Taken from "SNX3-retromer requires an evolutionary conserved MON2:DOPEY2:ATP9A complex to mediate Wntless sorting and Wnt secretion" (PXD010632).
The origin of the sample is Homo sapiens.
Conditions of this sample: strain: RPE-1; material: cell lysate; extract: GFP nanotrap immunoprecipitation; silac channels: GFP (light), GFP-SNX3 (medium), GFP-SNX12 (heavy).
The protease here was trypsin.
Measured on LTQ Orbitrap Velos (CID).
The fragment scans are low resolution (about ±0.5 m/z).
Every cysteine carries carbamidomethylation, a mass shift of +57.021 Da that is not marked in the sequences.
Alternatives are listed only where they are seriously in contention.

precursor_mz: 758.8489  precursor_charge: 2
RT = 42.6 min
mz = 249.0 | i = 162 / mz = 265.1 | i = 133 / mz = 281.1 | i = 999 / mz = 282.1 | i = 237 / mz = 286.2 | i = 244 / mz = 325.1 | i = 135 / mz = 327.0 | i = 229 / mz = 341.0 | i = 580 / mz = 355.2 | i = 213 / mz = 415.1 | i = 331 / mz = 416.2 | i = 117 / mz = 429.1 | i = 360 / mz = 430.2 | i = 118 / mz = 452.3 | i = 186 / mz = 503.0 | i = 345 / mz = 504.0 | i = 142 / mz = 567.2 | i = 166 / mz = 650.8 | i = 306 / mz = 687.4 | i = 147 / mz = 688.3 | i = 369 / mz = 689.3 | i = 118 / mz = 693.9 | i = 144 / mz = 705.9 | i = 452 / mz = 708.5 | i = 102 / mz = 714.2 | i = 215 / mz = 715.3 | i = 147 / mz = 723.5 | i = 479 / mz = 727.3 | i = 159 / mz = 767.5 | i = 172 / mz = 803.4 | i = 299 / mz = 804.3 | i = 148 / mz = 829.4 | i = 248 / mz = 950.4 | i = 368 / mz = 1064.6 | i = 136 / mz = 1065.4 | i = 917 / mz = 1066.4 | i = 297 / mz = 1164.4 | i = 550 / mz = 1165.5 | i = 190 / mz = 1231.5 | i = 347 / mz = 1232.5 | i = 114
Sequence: TDK[+8.0142]VDFDSAEDTR[+10.0083]
Probability: 0.99
Bond coverage: 8 of 12
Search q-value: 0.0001
Source protein: DENN domain-containing protein 4C (DENND4C, Q5VZ89)
Residues: 661-673
Peak annotations:
ion	m/z
y2	286.2
a3	325.1
b7²⁺	415.1
b4	452.3
b5	567.2
y11²⁺	650.8
y6	688.3
y6 13C	689.3
y12²⁺	708.5
b6	714.2
y7	803.4
y7 13C	804.3
b7	829.4
y8	950.4
y9	1065.4
y9 13C	1066.4
y10	1164.4
y10 13C	1165.5
b11	1231.5
b11 13C	1232.5